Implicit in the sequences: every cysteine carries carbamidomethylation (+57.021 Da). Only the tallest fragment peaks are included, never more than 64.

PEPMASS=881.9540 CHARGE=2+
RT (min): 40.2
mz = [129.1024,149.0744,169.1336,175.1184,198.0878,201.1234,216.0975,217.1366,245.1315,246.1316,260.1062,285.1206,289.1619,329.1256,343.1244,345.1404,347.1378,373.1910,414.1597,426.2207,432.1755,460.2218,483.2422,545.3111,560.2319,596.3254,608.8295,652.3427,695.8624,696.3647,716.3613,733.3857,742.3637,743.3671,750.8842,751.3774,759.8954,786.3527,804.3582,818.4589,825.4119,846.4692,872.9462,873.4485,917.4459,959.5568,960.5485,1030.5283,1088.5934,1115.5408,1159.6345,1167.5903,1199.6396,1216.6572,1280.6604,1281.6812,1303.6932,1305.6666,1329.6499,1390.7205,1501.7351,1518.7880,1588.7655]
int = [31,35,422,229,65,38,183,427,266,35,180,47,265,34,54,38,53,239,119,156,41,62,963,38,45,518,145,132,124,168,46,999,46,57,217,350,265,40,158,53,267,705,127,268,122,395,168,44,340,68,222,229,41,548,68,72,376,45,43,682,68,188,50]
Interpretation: LMQSSGAEIIHLGHNR (very strong)
PTMs: none
Calculated monoisotopic mass: 1761.8944 Da
Error: -0.6 ppm
Bond coverage: 15 of 15
Order taken from the database: none
Peak identities: 175.1184 -> y(1), 198.0878 -> int(QS-H2O), 216.0975 -> int(QS), 217.1366 -> a(2), 245.1315 -> b(2), 260.1062 -> int(MQ), 289.1619 -> y(2), 329.1256 -> int(MQS-H2O), 345.1404 -> int(SGAE), 347.1378 -> int(MQS), 373.1910 -> b(3), 426.2207 -> y(3), 460.2218 -> b(4), 483.2422 -> y(4), 596.3254 -> y(5), 608.8295 -> y(11) 2+, 652.3427 -> y(12) 2+, 695.8624 -> y(13) 2+, 696.3647 -> y(13) 2+ iso1, 716.3613 -> y(6)-NH3, 733.3857 -> y(6), 750.8842 -> y(14)-H2O 2+, 751.3774 -> y(14)-NH3 2+, 759.8954 -> y(14) 2+, 786.3527 -> b(8)-H2O, 804.3582 -> b(8), 825.4119 -> y(15) 2+, 846.4692 -> y(7), 872.9462 -> parent-H2O 2+, 873.4485 -> parent-NH3 2+, 917.4459 -> b(9), 959.5568 -> y(8), 1030.5283 -> b(10), 1088.5934 -> y(9), 1159.6345 -> y(10), 1167.5903 -> b(11), 1199.6396 -> y(11)-NH3, 1216.6572 -> y(11), 1280.6604 -> b(12), 1303.6932 -> y(12), 1390.7205 -> y(13), 1501.7351 -> y(14)-NH3, 1518.7880 -> y(14)

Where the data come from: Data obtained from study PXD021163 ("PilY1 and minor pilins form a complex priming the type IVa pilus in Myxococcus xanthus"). The sample analysed here came from Myxococcus xanthus DK 1622. Experimental condition: strain: DK1622 derivative. Proteins were proteolysed with trypsin. The instrument was Q Exactive.